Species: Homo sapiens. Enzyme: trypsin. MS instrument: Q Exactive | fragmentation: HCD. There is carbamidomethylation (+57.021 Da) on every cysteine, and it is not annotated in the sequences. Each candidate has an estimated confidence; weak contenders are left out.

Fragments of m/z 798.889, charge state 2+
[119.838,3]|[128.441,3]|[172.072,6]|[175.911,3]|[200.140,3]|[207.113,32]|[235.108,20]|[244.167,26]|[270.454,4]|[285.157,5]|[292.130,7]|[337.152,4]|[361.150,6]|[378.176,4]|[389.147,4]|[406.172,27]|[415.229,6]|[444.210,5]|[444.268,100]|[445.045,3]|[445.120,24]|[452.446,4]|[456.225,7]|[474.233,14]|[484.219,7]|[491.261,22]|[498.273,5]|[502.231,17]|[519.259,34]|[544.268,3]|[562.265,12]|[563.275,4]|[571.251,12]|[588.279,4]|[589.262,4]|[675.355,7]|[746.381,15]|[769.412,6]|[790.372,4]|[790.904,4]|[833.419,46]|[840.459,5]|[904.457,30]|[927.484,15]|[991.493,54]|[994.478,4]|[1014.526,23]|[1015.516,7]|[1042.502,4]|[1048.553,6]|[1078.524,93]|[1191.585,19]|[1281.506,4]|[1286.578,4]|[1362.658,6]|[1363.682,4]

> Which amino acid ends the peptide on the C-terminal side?
The residue is lysine (K).

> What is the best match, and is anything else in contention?
SFGNLSSASAIM(ox)GNPK
Confidence: 0.99
Other possibilities: none found

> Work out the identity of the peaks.
* 244.167 = y2
* 415.229 = y4
* 562.265 = y5
* 675.355 = y6
* 746.381 = y7
* 833.419 = y8
* 904.457 = y9
* 991.493 = y10
* 1078.524 = y11
* 1191.585 = y12
* 1362.658 = y14
* 235.108 = b2
* 292.130 = b3
* 406.172 = b4
* 519.259 = b5
* 840.459 = y9-CH4SO
* 444.210 = y9-NH3^2
* 927.484 = y10-CH4SO
* 1014.526 = y11-CH4SO
* 389.147 = b4-NH3
* 502.231 = b5-NH3
* 588.279 = b6-H2O
* 589.262 = b6-NH3
* 207.113 = a2
* 378.176 = a4
* 491.261 = a5
* 790.372 = parent-NH3^2
* 172.072 = GN internal
* 285.157 = GNL internal

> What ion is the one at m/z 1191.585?
The identity of the m/z 1191.585 peak is y12: the last 12 residues (LSSASAIMGNPK), charge 1+.

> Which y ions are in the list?
y2, y4, y5, y6, y7, y8, y9, y10, y11, y12 and y14.